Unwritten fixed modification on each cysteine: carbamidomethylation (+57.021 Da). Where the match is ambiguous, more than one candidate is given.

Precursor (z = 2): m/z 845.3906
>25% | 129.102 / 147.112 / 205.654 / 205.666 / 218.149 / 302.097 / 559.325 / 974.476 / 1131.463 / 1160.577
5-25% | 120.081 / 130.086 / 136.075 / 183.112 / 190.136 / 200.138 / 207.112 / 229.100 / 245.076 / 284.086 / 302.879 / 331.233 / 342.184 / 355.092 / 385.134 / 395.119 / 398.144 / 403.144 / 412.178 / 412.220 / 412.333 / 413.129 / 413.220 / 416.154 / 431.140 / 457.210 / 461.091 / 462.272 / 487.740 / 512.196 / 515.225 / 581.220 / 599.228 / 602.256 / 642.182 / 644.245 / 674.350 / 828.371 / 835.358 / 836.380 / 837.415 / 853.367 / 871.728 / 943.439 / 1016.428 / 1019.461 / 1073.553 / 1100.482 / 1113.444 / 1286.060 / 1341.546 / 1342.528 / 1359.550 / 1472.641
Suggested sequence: Q(+0.98)GDEVSVHYDPMIAK [98%]
Modifications: deamidation on Q1; Molecular formula: C73H112N18O26S; Precursor error: -2.9 ppm; Matched intensity: 72%; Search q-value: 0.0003; Source protein: Methylcrotonoyl-CoA carboxylase subunit alpha, mitochondrial (Mccc1, Q99MR8); Location: 418-432; Protein's organism: Mus musculus; Neutral mass: 1688.767 Da; Order not fixed by the main ion series: Q1-D3, S6-V7
Matched peaks: 129.102 (y1-H2O) | 130.086 (y1-NH3) | 136.075 (Imm-Y) | 147.112 (y1) | 200.138 (y2-H2O) | 218.149 (y2) | 229.100 (internal-PM) | 245.076 (internal-DE) | 284.086 (b3-H2O) | 302.097 (b3) | 331.233 (y3) | 342.184 (internal-PMI) | 403.144 (a4) | 413.129 (b4-H2O) | 413.220 (internal-PMIA) | 416.154 (internal-HYD) | 431.140 (b4) | 457.210 (internal-DPMI) | 462.272 (y4) | 487.740 (y8++) | 512.196 (b5-H2O) | 515.225 (internal-VHYD) | 559.325 (y5) | 599.228 (b6-H2O) | 674.350 (y6) | 835.358 (b8-H2O) | 836.380 (prec-H2O++) | 837.415 (y7) | 853.367 (b8) | 974.476 (y8) | 1016.428 (b9) | 1113.444 (b10-H2O) | 1131.463 (b10) | 1160.577 (y10) | 1341.546 (b12-H2O) | 1342.528 (b12-NH3) | 1359.550 (b12) | 1472.641 (b13)

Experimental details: organism=Mus musculus. Sample details: treatment: anti-MCCA antibody pull-down. Proteolytic enzyme: trypsin. Which instrument and fragmentation? Q Exactive and HCD.